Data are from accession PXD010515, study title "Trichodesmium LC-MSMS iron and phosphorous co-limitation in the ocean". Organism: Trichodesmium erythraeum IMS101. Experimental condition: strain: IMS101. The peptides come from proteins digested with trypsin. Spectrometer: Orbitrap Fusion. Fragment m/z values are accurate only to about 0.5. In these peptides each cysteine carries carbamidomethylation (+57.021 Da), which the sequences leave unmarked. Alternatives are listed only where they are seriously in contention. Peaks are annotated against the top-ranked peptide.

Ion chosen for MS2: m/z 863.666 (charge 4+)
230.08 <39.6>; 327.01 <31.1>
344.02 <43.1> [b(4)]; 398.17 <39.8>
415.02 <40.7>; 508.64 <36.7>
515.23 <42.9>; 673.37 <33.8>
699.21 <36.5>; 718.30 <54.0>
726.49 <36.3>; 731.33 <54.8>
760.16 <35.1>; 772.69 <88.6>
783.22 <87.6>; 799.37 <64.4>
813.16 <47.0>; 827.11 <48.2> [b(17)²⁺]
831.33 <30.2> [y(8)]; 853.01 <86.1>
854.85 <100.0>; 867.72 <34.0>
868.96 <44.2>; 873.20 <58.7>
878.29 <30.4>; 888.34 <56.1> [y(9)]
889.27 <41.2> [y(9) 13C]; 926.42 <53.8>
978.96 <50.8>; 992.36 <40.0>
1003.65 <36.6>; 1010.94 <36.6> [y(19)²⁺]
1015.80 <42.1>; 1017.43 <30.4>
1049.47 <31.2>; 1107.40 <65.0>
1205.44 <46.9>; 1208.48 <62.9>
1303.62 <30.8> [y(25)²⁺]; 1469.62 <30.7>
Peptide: GGNDVISGFGGNDELYGNRGDDLLKGGDGNDILK
How sure: low
Measured neutral mass: 3450.635 Da